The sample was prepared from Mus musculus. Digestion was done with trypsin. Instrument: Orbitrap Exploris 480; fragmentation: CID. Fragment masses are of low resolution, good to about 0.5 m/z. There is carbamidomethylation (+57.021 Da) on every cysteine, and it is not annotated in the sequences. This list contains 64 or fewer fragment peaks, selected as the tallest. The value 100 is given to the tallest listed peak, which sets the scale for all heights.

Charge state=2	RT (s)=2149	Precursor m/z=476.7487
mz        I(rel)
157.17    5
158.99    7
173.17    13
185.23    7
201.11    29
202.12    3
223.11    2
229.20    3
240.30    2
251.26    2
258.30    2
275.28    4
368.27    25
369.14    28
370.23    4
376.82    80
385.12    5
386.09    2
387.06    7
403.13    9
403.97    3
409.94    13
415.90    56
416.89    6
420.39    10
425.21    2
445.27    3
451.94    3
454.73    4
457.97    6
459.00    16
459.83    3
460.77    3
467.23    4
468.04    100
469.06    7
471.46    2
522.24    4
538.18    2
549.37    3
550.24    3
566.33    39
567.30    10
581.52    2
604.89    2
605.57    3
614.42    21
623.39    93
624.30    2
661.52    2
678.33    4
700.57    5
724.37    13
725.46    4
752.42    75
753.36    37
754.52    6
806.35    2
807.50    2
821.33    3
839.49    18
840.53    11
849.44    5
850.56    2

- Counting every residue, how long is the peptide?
  7 residues long.

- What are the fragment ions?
  275.28: y2 +QK | 403.13: y3 +Q | 566.33: y4 +Y | 752.42: y5 +W | 376.82: y5++ | 839.49: y6 +S | 420.39: y6++ | 201.11: b2 +LS | 550.24: b4 +WY | 678.33: b5 +Q | 806.35: b6 +Q | 549.37: y4-NH3 | 821.33: y6-H2O | 369.14: b3-H2O | 173.17: a2 | 468.04: parent-H2O++ | 158.99: W immonium | 370.23: b3-H2O iso1 | 403.97: y3 iso1 | 567.30: y4 iso1 | 753.36: y5 iso1 | 840.53: y6 iso1

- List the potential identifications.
  LSWYQQK (99%)

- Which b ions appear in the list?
  b2, b4, b5 and b6.